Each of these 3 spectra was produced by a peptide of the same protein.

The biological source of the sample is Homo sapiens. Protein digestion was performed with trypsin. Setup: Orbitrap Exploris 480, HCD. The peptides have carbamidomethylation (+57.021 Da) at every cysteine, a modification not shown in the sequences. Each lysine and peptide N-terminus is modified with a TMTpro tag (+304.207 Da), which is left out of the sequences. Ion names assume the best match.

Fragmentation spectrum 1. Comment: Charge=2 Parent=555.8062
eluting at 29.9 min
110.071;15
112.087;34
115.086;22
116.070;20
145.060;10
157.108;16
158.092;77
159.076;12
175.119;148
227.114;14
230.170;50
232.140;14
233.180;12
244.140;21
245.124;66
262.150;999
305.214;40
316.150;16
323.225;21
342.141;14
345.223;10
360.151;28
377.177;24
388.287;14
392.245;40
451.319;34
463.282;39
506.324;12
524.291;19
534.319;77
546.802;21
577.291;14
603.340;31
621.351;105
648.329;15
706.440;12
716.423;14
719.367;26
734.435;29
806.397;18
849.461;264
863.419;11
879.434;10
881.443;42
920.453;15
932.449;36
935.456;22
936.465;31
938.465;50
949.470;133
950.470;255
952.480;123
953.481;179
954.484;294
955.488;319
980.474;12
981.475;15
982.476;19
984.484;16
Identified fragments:
ion	m/z
y1	175.119
y2	262.150
y3	377.177
y5	577.291
y6	648.329
y7	719.367
b1	392.245
b2	463.282
b3	534.319
b4	621.351
b5	734.435
b6	849.461
y1-H2O	157.108
y1-NH3	158.092
y2-H2O	244.140
y2-NH3	245.124
y3-NH3	360.151
b4-H2O	603.340
b5-H2O	716.423
a3	506.324
a5	706.440
parent-H2O 2+	546.802
internal AS	159.076
internal SLN[Deamidated]	316.150
imm(R-NH3)	112.087
cleaved tag	305.214
Candidate peptides:
1) SAASLN[Deamidated]SR (0.99)

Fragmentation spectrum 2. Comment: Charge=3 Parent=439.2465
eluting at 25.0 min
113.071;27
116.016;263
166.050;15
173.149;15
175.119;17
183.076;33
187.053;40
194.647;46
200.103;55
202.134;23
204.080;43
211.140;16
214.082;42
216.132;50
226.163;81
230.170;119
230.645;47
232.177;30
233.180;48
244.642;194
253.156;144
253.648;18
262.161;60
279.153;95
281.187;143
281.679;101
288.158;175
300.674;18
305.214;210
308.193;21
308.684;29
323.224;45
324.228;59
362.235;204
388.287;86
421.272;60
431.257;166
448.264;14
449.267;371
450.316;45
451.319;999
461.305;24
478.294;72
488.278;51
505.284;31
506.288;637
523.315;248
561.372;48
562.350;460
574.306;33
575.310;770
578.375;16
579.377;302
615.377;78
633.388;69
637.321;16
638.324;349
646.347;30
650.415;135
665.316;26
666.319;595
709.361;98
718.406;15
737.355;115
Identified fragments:
ion	m/z
y1	451.319
y1 2+	226.163
y2	579.377
y3	650.415
b1	362.235
b2	449.267
b3	506.288
b4	666.319
b5	737.355
y2-NH3	562.350
y2-NH3 2+	281.679
y3-NH3	633.388
b2-H2O	431.257
b3-H2O	488.278
a2	421.272
a3	478.294
a4	638.324
a5	709.361
internal AQ	200.103
cleaved tag	305.214
Candidate peptides:
1) GSGCAQK (0.99)

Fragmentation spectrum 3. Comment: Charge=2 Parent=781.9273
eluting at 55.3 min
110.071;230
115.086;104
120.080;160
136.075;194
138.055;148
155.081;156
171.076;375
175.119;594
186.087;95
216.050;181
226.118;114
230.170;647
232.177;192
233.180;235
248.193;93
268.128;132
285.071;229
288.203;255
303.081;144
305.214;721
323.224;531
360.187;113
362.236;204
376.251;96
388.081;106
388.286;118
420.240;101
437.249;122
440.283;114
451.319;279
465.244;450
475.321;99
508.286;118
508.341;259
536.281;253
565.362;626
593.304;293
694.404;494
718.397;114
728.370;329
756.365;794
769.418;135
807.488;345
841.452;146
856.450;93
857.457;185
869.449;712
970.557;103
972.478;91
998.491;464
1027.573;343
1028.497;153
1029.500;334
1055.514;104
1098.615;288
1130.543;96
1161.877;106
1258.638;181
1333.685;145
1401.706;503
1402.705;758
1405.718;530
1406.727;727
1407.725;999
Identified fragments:
ion	m/z
y1	451.319
y2	508.341
y3	565.362
y4	694.404
y5	807.488
y6	970.557
y7	1027.573
y8	1098.615
b1	465.244
b2	536.281
b3	593.304
b4	756.365
b5	869.449
b6	998.491
b7	1055.514
a1	437.249
a2	508.286
a4	728.370
a5	841.452
imm(Y)	136.075
cleaved tag	305.214
Candidate peptides:
1) CAGYLEGGK (0.99)

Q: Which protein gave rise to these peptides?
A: Serine protease 1 (PRSS1, P00760, Bos taurus).

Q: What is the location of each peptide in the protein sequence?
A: SAASLNSR (115-122), CAGYLEGGK (185-193), GSGCAQK (217-223).

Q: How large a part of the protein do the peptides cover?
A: 24 of 246 residues; coverage 10%.